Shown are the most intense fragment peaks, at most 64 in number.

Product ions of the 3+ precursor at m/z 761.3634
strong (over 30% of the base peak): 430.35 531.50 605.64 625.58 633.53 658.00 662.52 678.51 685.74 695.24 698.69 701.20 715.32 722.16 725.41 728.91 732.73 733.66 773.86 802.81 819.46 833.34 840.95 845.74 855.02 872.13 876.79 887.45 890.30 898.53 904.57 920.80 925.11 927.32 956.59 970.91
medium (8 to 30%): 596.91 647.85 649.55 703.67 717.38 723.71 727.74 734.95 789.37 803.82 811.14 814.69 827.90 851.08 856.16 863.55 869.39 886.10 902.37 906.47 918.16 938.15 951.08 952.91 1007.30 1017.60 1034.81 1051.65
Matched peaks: 430.35 y4, 531.50 y5 +T, 678.51 y6 +M[Oxidation], 906.47 y8 +DL, 633.53 y11++ +PVY, 789.37 b7, 904.57 b8 +D, 1017.60 b9 +L, 876.79 b15++, 927.32 b16++ +T, 970.91 b17++ +S, 1051.65 y9-H2O, 918.16 b16-H2O++
Likeliest peptide: GDTDRMLDLPVYDLM[Oxidation]TSPAR - 0.99
Mods: oxidation on M15; Formula: C96H156N26O34S2; Precursor mass error: -1.5 ppm; Backbone bonds with an ion: 8 of 19; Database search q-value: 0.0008; Measured neutral mass: 2281.068 Da

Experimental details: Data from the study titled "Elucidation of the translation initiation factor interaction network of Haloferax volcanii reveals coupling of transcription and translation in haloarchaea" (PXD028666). Biological source: Haloferax volcanii. The proteins underwent trypsin digestion. The peptide ions were fragmented by CID; the mass spectrometer was LTQ Orbitrap Velos. Expect fragment mass errors of up to 0.5 m/z.